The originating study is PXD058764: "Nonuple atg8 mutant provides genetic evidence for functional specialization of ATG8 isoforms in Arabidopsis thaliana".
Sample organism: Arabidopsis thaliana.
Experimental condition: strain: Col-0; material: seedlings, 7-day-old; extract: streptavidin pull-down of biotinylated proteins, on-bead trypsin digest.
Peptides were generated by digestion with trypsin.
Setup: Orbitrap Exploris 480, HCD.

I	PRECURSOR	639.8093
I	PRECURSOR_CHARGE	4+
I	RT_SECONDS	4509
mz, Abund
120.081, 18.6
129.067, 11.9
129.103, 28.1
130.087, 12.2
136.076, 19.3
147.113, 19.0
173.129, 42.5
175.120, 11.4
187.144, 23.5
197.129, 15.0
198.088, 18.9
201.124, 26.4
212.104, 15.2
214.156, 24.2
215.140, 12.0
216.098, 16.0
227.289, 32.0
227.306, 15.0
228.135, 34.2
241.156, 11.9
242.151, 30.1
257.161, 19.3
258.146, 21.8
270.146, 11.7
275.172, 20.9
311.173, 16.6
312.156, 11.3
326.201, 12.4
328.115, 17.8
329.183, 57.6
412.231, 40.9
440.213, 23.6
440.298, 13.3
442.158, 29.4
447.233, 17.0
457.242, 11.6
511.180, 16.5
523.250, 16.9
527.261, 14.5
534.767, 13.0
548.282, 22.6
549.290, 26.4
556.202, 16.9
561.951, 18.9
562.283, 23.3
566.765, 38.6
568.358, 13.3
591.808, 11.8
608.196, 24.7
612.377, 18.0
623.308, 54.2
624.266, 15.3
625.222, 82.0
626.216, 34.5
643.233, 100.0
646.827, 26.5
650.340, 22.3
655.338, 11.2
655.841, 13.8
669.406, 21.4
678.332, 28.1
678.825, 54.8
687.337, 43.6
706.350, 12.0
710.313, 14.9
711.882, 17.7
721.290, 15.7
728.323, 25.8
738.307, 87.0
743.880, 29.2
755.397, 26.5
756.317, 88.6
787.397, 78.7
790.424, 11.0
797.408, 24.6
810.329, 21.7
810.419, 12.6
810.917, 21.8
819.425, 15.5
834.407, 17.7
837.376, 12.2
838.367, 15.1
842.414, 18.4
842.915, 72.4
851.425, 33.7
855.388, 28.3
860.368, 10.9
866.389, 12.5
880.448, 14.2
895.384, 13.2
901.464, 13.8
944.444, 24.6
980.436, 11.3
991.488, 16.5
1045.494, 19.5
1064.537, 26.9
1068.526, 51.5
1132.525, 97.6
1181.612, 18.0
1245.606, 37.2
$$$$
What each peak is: 147.11 is y1 +K; 275.17 is y2 +Q; 412.23 is y3 +H; 549.29 is y4 +H; 650.34 is y5 +T; 797.41 is y6 +F; 944.44 is y7 +M[+15.9949]; 1045.49 is y8 +T; 523.25 is y8++; 1132.53 is y9 +S; 566.77 is y9++; 1245.61 is y10 +I; 623.31 is y10++; 687.34 is y11++ +Q; 743.88 is y12++ +L; 787.40 is y13++ +S; 851.43 is y14++ +Q; 212.10 is b2 +NP; 442.16 is b4 +DD; 556.20 is b6 +GG; 643.23 is b7 +S; 756.32 is b8 +I; 855.39 is b9 +V; 129.10 is y1-H2O; 130.09 is y1-NH3; 257.16 is y2-H2O; 258.15 is y2-NH3; 880.45 is y7-CH4SO; 1068.53 is y9-CH4SO; 534.77 is y9-CH4SO++; 1181.61 is y10-CH4SO; 655.34 is y11-CH4SO++; 678.33 is y11-H2O++; 678.83 is y11-NH3++; 711.88 is y12-CH4SO++; 755.40 is y13-CH4SO++; 819.43 is y14-CH4SO++; 842.41 is y14-H2O++; 842.92 is y14-NH3++; 625.22 is b7-H2O; 738.31 is b8-H2O; 837.38 is b9-H2O; 838.37 is b9-NH3; 728.32 is a8; 173.13 is internal SI-CO; 198.09 is internal QS-H2O; 201.12 is internal SI; 214.16 is internal LQ-CO; 216.10 is internal QS; 228.14 is internal VQ; 242.15 is internal LQ; 311.17 is internal QSL-H2O; 328.12 is internal PDD; 329.18 is internal QSL; 457.24 is internal QSLQ; 120.08 is Imm-F; 655.84 is y11-CH4SO++ 13C
Suggested sequence: NPDDGGSIVQSLQISTM[+15.9949]FTHHQK - fairly high or PNDDGGSIVQSLQISTM[+15.9949]FTHHQK - very low
These differ by one swap of neighbours.
Molecular formula: C108H170N32O38S
Error: +0.3 ppm
Matched intensity: 72%
Cleavages seen: 19 of 22